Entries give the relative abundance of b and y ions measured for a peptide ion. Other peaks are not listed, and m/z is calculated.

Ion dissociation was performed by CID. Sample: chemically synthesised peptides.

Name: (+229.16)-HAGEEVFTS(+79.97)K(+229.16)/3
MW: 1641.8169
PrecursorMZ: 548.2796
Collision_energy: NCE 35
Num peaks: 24
248.147 3 b3 2+
272.141 2 y2 2+
312.669 2 b4 2+
322.665 11 y3 2+
367.229 1 b1
376.276 16 y1
377.190 24 b5 2+
396.199 39 y4 2+
426.724 63 b6 2+
438.266 2 b2
445.733 20 y5 2+
495.288 4 b3
500.258 49 b7 2+
510.254 100 y6 2+
543.274 10 y2
603.286 1 y8 2+
624.330 4 b4
634.281 2 b9 2+
638.805 2 y9 2+
644.322 16 y3
753.373 11 b5
791.390 15 y4
852.441 24 b6
999.510 5 b7

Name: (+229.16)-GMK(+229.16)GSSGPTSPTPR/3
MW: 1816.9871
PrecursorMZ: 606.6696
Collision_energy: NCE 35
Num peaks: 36
175.119 4 y1
272.172 4 y2
287.192 3 b1
373.219 1 y3
378.206 1 y7 2+
388.249 5 b3 2+
416.759 4 b4 2+
418.232 4 b2
450.233 1 y9 2+
460.275 11 b5 2+
470.272 7 y4
493.749 2 y10 2+
503.791 14 b6 2+
522.259 4 y11 2+
532.302 22 b7 2+
557.304 9 y5
580.829 11 b8 2+
631.352 23 b9 2+
658.352 4 y6
674.868 49 b10 2+
700.888 9 y12 2+
723.395 3 b11 2+
755.405 10 y7
766.409 32 y13 2+
773.919 42 b12 2+
775.490 12 b3
812.426 10 y8
822.445 20 b13 2+
832.512 100 b4
899.458 5 y9
919.544 1 b5
986.490 2 y10
1006.576 1 b6
1043.512 4 y11
1063.597 2 b7
1348.729 1 b10

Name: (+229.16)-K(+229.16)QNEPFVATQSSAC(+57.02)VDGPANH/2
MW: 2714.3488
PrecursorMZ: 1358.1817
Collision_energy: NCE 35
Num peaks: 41
438.210 3 y4
495.231 37 y5
587.428 10 b1
610.258 6 y6
709.326 3 y7
715.487 6 b2
801.456 7 b10 2+
829.530 23 b3
830.873 7 y16 2+
844.972 4 b11 2+
869.357 3 y8
879.399 3 y17 2+
888.488 1 b12 2+
924.007 4 b13 2+
940.394 5 y9
958.572 58 b4
1004.022 8 b14 2+
1027.426 7 y10
1053.556 8 b15 2+
1055.625 1 b5
1064.971 3 y20 2+
1111.070 100 b16 2+
1114.458 9 y11
1139.581 17 b17 2+
1188.107 8 b18 2+
1202.693 19 b6
1223.625 24 b19 2+
1242.517 2 y12
1280.647 70 b20 2+
1301.762 44 b7
1343.564 4 y13
1372.799 18 b8
1414.602 14 y14
1473.847 9 b9
1513.670 5 y15
1601.905 17 b10
1688.937 7 b11
1757.791 25 y17
1775.969 7 b12
1847.006 13 b13
1886.834 3 y18

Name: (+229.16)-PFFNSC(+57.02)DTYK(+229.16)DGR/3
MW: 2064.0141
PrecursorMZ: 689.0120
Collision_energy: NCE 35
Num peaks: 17
232.140 15 y2
474.291 3 b2
484.772 19 y6 2+
542.285 1 y7 2+
621.360 4 b3
622.301 4 y8 2+
665.817 2 y9 2+
722.838 2 y10 2+
735.403 3 b4
796.372 4 y11 2+
822.435 2 b5
859.934 5 b10 2+
869.906 2 y12 2+
917.448 100 b11 2+
945.958 11 b12 2+
968.536 2 y6
1097.492 15 b7

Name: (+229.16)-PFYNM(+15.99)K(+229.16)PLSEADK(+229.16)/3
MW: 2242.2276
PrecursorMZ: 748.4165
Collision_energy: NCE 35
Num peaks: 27
327.223 2 b1
376.276 81 y1
389.711 2 y5 2+
446.253 7 y6 2+
474.291 10 b2
491.303 12 y2
494.779 5 y7 2+
562.340 29 y3
628.349 41 b6 2+
637.355 15 b3
673.408 22 y8 2+
676.875 14 b7 2+
691.382 22 y4
733.418 51 b8 2+
751.398 3 b4
776.934 15 b9 2+
778.414 24 y5
803.947 17 y10 2+
841.455 24 b10 2+
876.973 5 b11 2+
885.479 10 y11 2+
891.498 3 y6
898.433 5 b5
934.487 100 b12 2+
959.013 5 y12 2+
988.551 46 y7
1255.691 3 b6

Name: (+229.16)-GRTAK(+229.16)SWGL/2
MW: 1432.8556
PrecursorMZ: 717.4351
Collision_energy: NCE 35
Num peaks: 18
287.192 2 b1
443.293 14 b2
462.235 2 y4
486.821 26 b5 2+
496.292 5 y7 2+
530.337 26 b6 2+
544.340 4 b3
574.343 4 y8 2+
615.378 16 b4
623.377 56 b7 2+
651.888 100 b8 2+
819.493 10 y5
890.530 12 y6
972.635 3 b5
991.577 21 y7
1059.667 2 b6
1147.678 2 y8
1245.747 1 b7

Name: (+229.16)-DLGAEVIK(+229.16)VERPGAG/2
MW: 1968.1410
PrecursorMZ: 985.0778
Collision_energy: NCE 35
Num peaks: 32
301.151 2 y4
343.185 3 y7 2+
345.197 32 b1
457.252 16 y5
458.281 10 b2
515.303 9 b3
521.814 1 y8 2+
586.340 14 b4
627.890 6 y10 2+
642.900 9 b8 2+
685.363 11 y7
692.434 13 b9 2+
715.382 33 b5
727.930 5 y12 2+
756.441 20 y13 2+
812.983 100 y14 2+
814.451 28 b6
835.006 41 b11 2+
883.532 12 b12 2+
912.043 20 b13 2+
927.535 63 b7
947.562 61 b14 2+
1042.621 16 y8
1155.705 15 y9
1254.773 15 y10
1284.793 7 b8
1383.861 15 b9
1454.853 5 y12
1511.874 14 y13
1512.904 16 b10
1624.958 16 y14
1766.058 1 b12

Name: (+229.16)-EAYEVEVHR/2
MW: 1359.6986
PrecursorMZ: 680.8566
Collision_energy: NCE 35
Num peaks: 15
312.178 5 y2
359.213 35 b1
411.246 65 y3
430.250 21 b2
540.289 11 y4
593.313 34 b3
639.357 54 y5
722.356 57 b4
768.400 11 y6
821.424 21 b5
931.463 28 y7
950.467 100 b6
1002.500 39 y8
1049.535 63 b7
1186.594 41 b8

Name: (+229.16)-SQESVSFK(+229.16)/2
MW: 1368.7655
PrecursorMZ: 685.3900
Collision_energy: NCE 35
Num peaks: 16
317.202 27 b1
376.276 75 y1
445.261 38 b2
463.263 4 y6 2+
523.344 50 y2
527.293 1 y7 2+
574.303 88 b3
610.376 100 y3
661.335 58 b4
709.445 27 y4
760.404 50 b5
796.477 76 y5
847.436 25 b6
925.519 22 y6
994.504 8 b7
1053.578 10 y7

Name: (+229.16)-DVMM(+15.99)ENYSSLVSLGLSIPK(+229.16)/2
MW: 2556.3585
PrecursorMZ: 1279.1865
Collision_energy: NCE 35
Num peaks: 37
376.276 7 y1
444.266 5 b2
473.328 100 y2
575.306 5 b3
586.413 9 y3
628.413 2 y10 2+
673.445 15 y4
715.445 1 y12 2+
722.341 4 b4
786.529 5 y5
796.977 1 y13 2+
843.550 31 y6
851.384 6 b5
918.519 3 y15 2+
956.634 13 y7
965.427 11 b6
992.037 3 y16 2+
1043.666 41 y8
1057.557 4 y17 2+
1107.092 3 y18 2+
1128.490 15 b7
1142.735 13 y9
1215.522 36 b8
1255.819 8 y10
1302.554 4 b9
1342.851 7 y11
1415.638 11 b10
1429.883 10 y12
1514.707 21 b11
1592.946 4 y13
1601.739 5 b12
1706.989 5 y14
1714.823 4 b13
1771.844 2 b14
1836.032 5 y15
1884.928 5 b15
1971.960 4 b16

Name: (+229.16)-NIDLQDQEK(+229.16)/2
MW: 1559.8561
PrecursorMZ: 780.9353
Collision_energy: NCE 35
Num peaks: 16
344.213 19 b1
376.276 22 y1
457.297 15 b2
505.318 8 y2
572.324 100 b3
633.377 91 y3
685.408 15 b4
748.404 19 y4
813.467 14 b5
876.462 12 y5
928.494 88 b6
989.547 77 y6
1056.552 6 b7
1104.573 28 y7
1185.595 17 b8
1217.657 12 y8

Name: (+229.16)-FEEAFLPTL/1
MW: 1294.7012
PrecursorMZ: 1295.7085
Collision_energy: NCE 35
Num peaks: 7
506.281 2 b2
635.324 7 b3
706.361 12 b4
853.429 49 b5
966.513 100 b6
1063.566 1 b7
1164.614 5 b8

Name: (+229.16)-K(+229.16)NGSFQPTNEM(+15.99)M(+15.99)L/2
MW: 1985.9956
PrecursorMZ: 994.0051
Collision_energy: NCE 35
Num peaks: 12
587.428 7 b1
701.471 7 b2
716.901 20 b9 2+
781.422 40 b10 2+
845.525 7 b4
854.940 40 b11 2+
867.359 40 y7
928.458 27 b12 2+
1120.651 100 b6
1318.752 13 b8
1432.795 7 b9
1561.838 7 b10